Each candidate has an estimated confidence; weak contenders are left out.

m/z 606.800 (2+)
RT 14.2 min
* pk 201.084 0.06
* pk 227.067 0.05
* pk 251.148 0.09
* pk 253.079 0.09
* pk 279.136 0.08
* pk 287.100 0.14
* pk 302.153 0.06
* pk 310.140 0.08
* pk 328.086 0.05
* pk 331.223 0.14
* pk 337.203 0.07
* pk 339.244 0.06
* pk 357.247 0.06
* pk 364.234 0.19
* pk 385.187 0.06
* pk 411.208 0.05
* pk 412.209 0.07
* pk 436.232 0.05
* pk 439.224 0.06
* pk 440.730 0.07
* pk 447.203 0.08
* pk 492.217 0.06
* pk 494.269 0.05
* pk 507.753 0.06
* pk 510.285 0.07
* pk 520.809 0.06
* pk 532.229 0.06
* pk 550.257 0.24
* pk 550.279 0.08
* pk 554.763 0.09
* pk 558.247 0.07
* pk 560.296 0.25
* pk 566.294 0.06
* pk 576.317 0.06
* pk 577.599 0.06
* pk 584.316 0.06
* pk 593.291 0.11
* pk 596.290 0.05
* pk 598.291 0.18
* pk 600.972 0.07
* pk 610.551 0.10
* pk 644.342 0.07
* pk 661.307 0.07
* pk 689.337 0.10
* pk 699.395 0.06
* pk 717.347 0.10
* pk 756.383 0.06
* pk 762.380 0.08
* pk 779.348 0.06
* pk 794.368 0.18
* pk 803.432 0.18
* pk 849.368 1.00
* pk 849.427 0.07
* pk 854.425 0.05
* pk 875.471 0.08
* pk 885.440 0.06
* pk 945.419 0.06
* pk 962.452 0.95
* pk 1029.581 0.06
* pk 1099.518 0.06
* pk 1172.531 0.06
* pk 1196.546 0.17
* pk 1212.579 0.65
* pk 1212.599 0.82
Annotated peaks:
  251.148 b_2
  364.234 b_3
  550.257 y_8^2
  560.296 y_4
  598.291 precursor-17^2
  689.337 y_5
  849.368 y_6
  945.419 y_7-17
  962.452 y_7
  1099.518 y_8
  1212.599 precursor
Top hit: LHIC[Carbamidomethyl]EHFTR [99%]
Elemental formula: C53H81N17O14S
Intensity explained: 46%
Backbone bonds with an ion: 5 of 8
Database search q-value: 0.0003
From protein: Zinc finger CCCH-type antiviral protein 1 (Zc3hav1, Q3UPF5)
Position in protein: 171-179
Taxon: Mus musculus
Neutral mass: 1211.585 Da

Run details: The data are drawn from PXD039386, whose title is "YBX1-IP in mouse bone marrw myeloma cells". This one is from Mus musculus. The sample: material: bone marrow myeloma cells; treatment: immunoprecipitation with anti-YBX1 antibody; extract: YBX1 immunoprecipitate, in-gel trypsin digest. The proteins underwent trypsin digestion. Instrument = Q Exactive HF; fragmentation = CID.